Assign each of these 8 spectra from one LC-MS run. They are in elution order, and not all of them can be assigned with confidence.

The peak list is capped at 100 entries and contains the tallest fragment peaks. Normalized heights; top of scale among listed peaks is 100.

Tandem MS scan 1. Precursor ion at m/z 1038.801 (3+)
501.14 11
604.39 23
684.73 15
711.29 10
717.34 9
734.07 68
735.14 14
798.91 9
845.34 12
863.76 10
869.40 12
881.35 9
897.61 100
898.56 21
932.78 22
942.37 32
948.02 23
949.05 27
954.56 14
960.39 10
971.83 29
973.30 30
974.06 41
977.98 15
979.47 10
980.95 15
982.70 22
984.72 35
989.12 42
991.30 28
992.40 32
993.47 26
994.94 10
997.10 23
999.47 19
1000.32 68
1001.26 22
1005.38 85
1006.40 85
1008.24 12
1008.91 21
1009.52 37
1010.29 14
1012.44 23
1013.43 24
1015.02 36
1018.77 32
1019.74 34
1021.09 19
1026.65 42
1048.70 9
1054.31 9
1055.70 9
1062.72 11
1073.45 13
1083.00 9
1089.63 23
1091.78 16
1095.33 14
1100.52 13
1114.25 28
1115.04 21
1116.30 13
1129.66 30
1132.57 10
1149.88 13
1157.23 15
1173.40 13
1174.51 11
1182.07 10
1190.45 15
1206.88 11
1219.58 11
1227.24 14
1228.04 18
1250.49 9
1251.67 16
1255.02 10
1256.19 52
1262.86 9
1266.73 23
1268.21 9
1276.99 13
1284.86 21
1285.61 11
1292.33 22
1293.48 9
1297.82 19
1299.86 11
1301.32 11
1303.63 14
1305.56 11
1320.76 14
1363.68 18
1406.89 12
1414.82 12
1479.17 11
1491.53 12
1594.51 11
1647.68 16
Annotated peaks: 897.61 = y16(2+), 1005.38 = p-98(3+), 734.07 = y13(2+), 992.40 = y9, 942.37 = y18-98(2+), 1129.66 = y22-98(2+), 991.30 = y18(2+) or a11, 1012.44 = b21-98(2+), 1089.63 = y10, 604.39 = y5 or b6, 948.02 = y17(2+), 1363.68 = y26(2+), 1647.68 = b17, 1091.78 = y20(2+), 1227.24 = y23(2+), 845.34 = b9, 1219.58 = b13, 1132.57 = b12, 717.34 = y6
Putative peptide: SNSVDTGPSSSLSTPTEPLS[Phospho]PTSSLGEERN with an M+1 precursor, probability 95%
Calculated monoisotopic mass: 3112.3721 Da; Explained intensity: 27%; Bonds covered: 11 of 29; Protein's organism: Mus musculus

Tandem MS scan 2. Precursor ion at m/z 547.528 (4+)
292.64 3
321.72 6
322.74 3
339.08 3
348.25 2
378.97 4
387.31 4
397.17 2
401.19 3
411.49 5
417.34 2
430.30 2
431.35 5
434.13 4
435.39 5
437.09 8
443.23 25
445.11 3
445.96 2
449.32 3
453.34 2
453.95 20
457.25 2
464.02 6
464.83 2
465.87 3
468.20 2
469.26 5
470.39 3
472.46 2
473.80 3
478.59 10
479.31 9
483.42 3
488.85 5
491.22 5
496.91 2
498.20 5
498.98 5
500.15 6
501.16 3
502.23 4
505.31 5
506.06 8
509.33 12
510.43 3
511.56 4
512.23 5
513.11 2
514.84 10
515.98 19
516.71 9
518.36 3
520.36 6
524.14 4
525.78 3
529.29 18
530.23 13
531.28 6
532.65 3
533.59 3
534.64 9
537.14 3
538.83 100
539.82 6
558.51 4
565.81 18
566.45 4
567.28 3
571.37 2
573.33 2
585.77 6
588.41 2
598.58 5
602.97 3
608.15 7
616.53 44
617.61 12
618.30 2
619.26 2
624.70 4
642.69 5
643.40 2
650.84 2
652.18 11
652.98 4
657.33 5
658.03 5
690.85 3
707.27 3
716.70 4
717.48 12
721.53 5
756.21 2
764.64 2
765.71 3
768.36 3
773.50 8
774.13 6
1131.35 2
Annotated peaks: 616.53 = y11(2+), 443.23 = b7(2+), 515.98 = y14(3+), 529.29 = b4 or b9(2+), 565.81 = y10(2+), 509.33 = y9(2+), 652.18 = y12(2+), 773.50 = y7 or y14(2+)
Putative peptide: [Formyl]-HHLIINEATLEDAGHYAVR, probability 80%

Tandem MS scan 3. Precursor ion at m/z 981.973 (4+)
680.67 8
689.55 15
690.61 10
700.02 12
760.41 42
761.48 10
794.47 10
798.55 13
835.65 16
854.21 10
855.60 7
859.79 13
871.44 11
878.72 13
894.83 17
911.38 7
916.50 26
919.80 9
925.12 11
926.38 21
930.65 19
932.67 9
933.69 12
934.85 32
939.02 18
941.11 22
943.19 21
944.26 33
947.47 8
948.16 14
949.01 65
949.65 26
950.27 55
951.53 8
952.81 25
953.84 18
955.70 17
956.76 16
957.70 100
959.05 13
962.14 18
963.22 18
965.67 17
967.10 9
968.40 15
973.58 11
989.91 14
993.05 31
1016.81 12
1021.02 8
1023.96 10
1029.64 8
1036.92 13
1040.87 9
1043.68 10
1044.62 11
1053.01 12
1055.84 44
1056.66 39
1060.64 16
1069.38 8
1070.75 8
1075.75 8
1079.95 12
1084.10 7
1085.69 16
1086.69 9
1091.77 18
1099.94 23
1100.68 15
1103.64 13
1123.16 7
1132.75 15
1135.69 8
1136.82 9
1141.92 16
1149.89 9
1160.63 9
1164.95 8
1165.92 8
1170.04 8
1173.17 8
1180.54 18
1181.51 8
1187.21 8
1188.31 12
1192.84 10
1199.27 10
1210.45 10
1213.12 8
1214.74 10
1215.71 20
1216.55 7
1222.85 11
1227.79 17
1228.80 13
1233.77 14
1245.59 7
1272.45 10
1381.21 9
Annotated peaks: 957.70 = p-98(4+), 949.01 = y29-98(3+), 760.41 = y8, 1060.64 = y11, 689.55 = y7, 798.55 = b9, 973.58 = y10, 761.48 = y8 M+1
Putative peptide: LLAVDSGAAPSDDKGSSAVTNELC[Carbamidomethyl]S[Phospho]PPGSSNVAGTSLSPK with an M+1 precursor, probability 30%; or LLAVDSGAAPSDDKGSSAVTN[Deamidated]ELC[Carbamidomethyl]S[Phospho]PPGSSNVAGTSLSPK, probability 10%; or LLAVDSGAAPS[Phospho]DDKGSSAVTNELC[Carbamidomethyl]SPPGSSNVAGTSLSPK with an M+1 precursor, probability 5%

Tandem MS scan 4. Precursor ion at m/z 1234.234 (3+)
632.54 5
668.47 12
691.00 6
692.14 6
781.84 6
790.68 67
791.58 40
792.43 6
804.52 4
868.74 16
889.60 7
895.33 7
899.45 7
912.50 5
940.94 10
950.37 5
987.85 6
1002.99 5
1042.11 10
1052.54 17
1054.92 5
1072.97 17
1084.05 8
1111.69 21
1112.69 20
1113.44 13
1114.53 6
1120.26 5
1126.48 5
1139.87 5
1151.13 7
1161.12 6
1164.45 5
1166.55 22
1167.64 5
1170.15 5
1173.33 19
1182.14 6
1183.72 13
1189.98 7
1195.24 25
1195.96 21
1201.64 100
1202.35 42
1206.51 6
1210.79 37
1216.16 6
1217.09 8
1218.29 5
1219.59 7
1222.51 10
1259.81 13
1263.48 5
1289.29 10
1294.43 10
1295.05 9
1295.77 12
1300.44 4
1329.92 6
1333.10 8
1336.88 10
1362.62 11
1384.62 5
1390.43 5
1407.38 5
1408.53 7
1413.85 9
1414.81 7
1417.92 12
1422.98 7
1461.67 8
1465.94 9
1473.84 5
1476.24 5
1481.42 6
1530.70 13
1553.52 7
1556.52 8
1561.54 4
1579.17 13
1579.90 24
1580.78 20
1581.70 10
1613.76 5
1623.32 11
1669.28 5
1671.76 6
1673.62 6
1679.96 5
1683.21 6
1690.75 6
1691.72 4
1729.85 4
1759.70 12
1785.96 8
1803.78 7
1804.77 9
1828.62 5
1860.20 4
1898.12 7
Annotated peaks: 1201.64 = p-98(3+), 790.68 = y14(2+), 1210.79 = y22(2+), 1579.90 = y14, 1111.69 = y20(2+), 1580.78 = y14 M+1, 1052.54 = y9, 1530.70 = y28(2+), 1113.44 = b12, 1579.17 = y29(2+), 1294.43 = y23(2+), 1413.85 = y26-18(2+), 1804.77 = b18 M+1, 1461.67 = b15-17, 1803.78 = b18, 889.60 = y8, 1114.53 = b12 M+1, 1481.42 = y28-98(2+), 1263.48 = b13-17
Putative peptide: SPSANSPQSSAVS[Phospho]PTPDITSEPPGYIYSSNFHAVK with an M+1 precursor, probability 40%; or SPSANSPQSSAVSPT[Phospho]PDITSEPPGYIYSSNFHAVK with an M+1 precursor, probability 10%

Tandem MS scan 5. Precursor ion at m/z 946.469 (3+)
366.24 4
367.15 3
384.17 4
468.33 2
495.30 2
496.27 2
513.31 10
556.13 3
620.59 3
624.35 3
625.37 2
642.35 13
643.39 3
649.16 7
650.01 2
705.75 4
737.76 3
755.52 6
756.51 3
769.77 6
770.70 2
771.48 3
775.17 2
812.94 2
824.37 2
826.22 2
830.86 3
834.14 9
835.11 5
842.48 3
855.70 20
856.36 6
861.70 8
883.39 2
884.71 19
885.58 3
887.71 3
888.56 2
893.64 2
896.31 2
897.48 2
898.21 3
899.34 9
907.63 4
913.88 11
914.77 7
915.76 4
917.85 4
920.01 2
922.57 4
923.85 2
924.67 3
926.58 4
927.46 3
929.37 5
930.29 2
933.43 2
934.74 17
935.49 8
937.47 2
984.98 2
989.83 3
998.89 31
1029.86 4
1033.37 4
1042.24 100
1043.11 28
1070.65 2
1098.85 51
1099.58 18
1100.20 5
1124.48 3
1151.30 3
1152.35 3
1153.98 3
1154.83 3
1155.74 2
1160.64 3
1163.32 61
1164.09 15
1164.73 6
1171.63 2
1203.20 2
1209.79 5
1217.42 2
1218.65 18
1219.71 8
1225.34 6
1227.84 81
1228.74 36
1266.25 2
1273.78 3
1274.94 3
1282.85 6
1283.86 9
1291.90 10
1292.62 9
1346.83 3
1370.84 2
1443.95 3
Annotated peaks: 1042.24 = y19(2+), 1227.84 = y22(2+), 1163.32 = y21(2+), 1098.85 = y20(2+), 998.89 = y18(2+), 884.71 = y16(2+), 1218.65 = y22-18(2+), 642.35 = b5, 513.31 = b4, 1291.90 = y23(2+), 834.14 = y15(2+), 899.34 = y24(3+), 861.70 = y23(3+), 384.17 = b3, 643.39 = b5 M+1, 842.48 = b7, 1171.63 = b10, 1070.65 = b9
Putative peptide: [Formyl]-NLQEEISDLTEQLGEGGKNVHELEK, probability 85%
Calculated monoisotopic mass: 2836.3727 Da; Explained intensity: 51%; Bonds covered: 9 of 24; Protein's organism: Mus musculus

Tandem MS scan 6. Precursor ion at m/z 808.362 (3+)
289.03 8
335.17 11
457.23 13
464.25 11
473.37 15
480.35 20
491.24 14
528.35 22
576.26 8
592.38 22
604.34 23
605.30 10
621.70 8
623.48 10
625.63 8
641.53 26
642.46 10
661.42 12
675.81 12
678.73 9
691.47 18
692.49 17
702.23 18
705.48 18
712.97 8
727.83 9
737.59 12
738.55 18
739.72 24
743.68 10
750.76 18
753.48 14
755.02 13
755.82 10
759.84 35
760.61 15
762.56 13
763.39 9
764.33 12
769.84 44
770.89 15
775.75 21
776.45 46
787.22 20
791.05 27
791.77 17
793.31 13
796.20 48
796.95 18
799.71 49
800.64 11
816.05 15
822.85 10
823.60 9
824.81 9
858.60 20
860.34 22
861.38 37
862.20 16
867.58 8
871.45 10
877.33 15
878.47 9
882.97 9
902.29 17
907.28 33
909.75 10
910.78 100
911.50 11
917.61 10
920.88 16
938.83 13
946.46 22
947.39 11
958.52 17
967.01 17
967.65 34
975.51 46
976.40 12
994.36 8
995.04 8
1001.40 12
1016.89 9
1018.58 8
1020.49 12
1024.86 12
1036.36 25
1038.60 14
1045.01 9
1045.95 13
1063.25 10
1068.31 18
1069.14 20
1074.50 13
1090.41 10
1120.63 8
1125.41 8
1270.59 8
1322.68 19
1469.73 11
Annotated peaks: 910.78 = y15(2+), 796.20 = y13(2+), 739.72 = y12(2+), 604.34 = b5, 860.34 = y14(2+), 592.38 = y4, 946.46 = b8, 1068.31 = y18(2+), 705.48 = b6, 691.47 = y5, 967.01 = y16(2+), 491.24 = b4, 762.56 = y6, 1074.50 = b9, 1020.49 = y8, 1024.86 = y17(2+), 464.25 = y3, 335.17 = y2, 947.39 = b8 M+1, 605.30 = b5 M+1, 1045.01 = b18(2+), 576.26 = a5, 289.03 = b2, 1125.41 = b19(2+)
Putative peptide: [Formyl]-MESDLTQLQTEVEEAVQEC[Carbamidomethyl]R, probability 85%
Calculated monoisotopic mass: 2422.0628 Da; Explained intensity: 28%; Bonds covered: 15 of 19; Protein's organism: Mus musculus

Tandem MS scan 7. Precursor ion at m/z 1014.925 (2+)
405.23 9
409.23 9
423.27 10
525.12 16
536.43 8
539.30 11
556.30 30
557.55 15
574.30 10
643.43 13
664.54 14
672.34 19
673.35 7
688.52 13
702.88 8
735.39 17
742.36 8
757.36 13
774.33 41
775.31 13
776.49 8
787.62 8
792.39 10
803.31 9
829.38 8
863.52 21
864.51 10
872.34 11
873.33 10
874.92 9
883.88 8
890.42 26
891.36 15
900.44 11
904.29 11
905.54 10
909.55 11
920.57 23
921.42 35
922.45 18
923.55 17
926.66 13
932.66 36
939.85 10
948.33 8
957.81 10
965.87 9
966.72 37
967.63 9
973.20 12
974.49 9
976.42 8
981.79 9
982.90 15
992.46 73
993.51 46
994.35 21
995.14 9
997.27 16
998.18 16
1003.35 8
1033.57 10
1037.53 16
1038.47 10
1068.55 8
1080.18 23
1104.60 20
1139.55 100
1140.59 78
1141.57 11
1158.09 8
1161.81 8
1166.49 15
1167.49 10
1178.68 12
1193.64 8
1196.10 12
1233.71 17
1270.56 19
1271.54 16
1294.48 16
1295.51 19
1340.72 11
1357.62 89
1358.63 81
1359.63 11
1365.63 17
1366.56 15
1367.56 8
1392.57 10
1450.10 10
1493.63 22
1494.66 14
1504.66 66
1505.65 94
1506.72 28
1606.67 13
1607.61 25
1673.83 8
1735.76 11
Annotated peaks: 1139.55 = y9, 1357.62 = y11, 1358.63 = y11 M+1, 1140.59 = y9 M+1, 992.46 = y8, 1504.66 = y12, 993.51 = y8 M+1, 890.42 = b8, 1493.63 = b13, 863.52 = y7, 1270.56 = y10, 672.34 = b6, 1365.63 = b12, 735.39 = y6, 1294.48 = b11, 1271.54 = y10 M+1, 525.12 = b5, 1037.53 = b9, 1166.49 = b10, 1366.56 = b12 M+1, 891.36 = b8 M+1, 1494.66 = b13 M+1, 1606.67 = b14, 872.34 = b8-18, 1167.49 = b10 M+1, 864.51 = y7 M+1, 1038.47 = b9 M+1, 423.27 = y3, 792.39 = b8-98, 574.30 = b6-98, 974.49 = y8-18, 405.23 = y3-18, 1068.55 = b10-98, 742.36 = b7-17, 536.43 = y4, 673.35 = b6 M+1
Putative peptide: GSS[Phospho]NVFSMFEQAQIQEF, probability 50%; or GS[Phospho]SNVFSMFEQAQIQEF, probability 45%
Protein's organism: Mus musculus

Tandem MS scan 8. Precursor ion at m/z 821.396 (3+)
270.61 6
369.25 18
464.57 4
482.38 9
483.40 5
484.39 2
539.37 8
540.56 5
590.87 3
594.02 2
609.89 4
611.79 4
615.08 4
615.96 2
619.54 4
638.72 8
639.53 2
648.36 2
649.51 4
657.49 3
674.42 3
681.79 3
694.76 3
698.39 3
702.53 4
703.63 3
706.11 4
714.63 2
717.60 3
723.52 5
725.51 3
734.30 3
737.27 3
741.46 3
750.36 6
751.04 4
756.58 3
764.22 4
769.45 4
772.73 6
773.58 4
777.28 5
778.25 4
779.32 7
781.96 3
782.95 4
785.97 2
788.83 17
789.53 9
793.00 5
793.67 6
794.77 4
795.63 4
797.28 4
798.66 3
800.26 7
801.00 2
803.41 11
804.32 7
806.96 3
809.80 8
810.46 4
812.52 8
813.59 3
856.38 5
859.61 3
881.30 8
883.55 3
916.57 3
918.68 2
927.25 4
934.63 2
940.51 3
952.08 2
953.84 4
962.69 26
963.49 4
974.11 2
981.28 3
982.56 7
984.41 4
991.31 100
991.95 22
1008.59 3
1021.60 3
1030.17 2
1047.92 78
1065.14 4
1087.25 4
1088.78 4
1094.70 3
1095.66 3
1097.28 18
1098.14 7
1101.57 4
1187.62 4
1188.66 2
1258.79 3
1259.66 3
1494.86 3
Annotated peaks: 991.31 = y17(2+) or b18-18(2+), 1047.92 = y18(2+), 962.69 = y16(2+), 369.25 = b4, 1097.28 = y19(2+), 803.41 = a8, 482.38 = b5, 881.30 = y15(2+), 539.37 = b6, 856.38 = y7, 702.53 = b7, 984.41 = y8, 1258.79 = b12, 725.51 = y6, 1259.66 = b12 M+1
Putative peptide: [Formyl]-GALVLGYEGWLAGYQMNFETSK, probability 90%
Calculated monoisotopic mass: 2461.1624 Da; Explained intensity: 45%; Bonds covered: 9 of 21; Protein's organism: Mus musculus

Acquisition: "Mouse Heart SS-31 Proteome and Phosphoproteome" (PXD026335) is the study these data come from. Taxon: Mus musculus. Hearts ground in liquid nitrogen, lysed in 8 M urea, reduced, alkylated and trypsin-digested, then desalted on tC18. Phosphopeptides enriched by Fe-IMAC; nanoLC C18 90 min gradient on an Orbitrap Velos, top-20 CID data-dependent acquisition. Conditions of this sample: material: heart; extract: phosphopeptide enrichment (Fe-IMAC); method: LTQ Orbitrap Velos, CID ion trap MS/MS. Proteins were cut into peptides with trypsin. Precursor fragmentation: CID. MS2 resolution: low (0.5 m/z tolerance).